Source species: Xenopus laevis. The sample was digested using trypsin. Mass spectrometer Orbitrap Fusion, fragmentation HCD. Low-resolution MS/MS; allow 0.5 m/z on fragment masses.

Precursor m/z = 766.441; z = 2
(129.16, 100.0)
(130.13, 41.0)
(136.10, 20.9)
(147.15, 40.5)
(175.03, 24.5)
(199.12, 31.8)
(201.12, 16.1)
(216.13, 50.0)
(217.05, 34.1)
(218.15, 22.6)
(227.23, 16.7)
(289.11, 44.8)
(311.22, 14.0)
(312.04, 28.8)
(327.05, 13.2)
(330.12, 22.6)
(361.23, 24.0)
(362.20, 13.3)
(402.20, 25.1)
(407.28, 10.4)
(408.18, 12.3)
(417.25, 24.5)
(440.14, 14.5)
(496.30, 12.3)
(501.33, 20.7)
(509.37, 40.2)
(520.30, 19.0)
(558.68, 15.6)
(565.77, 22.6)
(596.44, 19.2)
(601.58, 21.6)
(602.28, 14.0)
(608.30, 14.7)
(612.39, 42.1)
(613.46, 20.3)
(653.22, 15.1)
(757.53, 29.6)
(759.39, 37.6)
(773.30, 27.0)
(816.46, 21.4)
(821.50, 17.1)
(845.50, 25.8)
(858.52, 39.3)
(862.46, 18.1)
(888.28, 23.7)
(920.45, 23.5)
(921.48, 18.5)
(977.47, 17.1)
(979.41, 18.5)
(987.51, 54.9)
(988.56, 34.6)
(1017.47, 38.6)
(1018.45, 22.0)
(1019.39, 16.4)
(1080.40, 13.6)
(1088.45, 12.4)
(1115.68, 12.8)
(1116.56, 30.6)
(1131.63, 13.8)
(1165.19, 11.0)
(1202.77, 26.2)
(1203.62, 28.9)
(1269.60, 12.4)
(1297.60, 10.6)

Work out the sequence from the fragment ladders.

The neutral mass is 1530.867 Da for the 2+ precursor at m/z 766.441.

y series, reading in from the C-terminus, initial value water plus a proton (19.018):
y1 147.15: +128.13 = K/Q
y2 218.15: +71.00 = A
y3 289.11: +70.96 = A
y4 402.20: +113.09 = L/I
y6 612.39: +210.19 = possibly L/I + P
y7 759.39: +147.00 = F
y8 858.52: +99.13 = V
y9 987.51: +128.99 = E
y10 1115.68: +128.17 = K/Q
y11 1202.77: +87.09 = S
Last y ion to MH+: 329.10 = a gap that this step does not resolve

b fragments, read from the N-terminus, starting with one proton (1.007):
b(n) 330.12: +329.11 = a gap that this step does not resolve
b(n) 417.25: +87.13 = S
b(n) 773.30: +356.05 = a gap that this step does not resolve
b(n) 920.45: +147.15 = F
b(n) 1017.47: +97.02 = P

Between the cleavages of b 1017.47 and y 402.20, by the precursor mass: 113.21 = L/I

That gives <gap 329.11>S(K/Q)EVFPLLAA(K/Q); these steps do not settle the rest. I and L are not distinguished.

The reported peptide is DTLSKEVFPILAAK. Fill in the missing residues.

DTL accounts for the 329.11 gap (calc. 329.159).
Total: 1530.866 Da calculated, 1530.867 Da from the precursor.

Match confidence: 0.99
Assigned peaks: 129.16 -> y(1)-H2O+, 147.15 -> y(1)+, 199.12 -> b(2)-H2O+, 201.12 -> y(2)-NH3+, 218.15 -> y(2)+, 289.11 -> y(3)+, 312.04 -> b(3)-H2O+, 330.12 -> b(3)+, 402.20 -> y(4)+, 417.25 -> b(4)+, 509.37 -> b(9)++, 565.77 -> b(10)++, 612.39 -> y(6)+, 613.46 -> y(6)+ 13C, 757.53 -> precursor-H2O++, 759.39 -> y(7)+, 773.30 -> b(7)+, 858.52 -> y(8)+, 920.45 -> b(8)+, 987.51 -> y(9)+, 988.56 -> y(9)+ 13C, 1017.47 -> b(9)+, 1018.45 -> b(9)+ 13C, 1115.68 -> y(10)+, 1202.77 -> y(11)+, 1297.60 -> b(12)-NH3+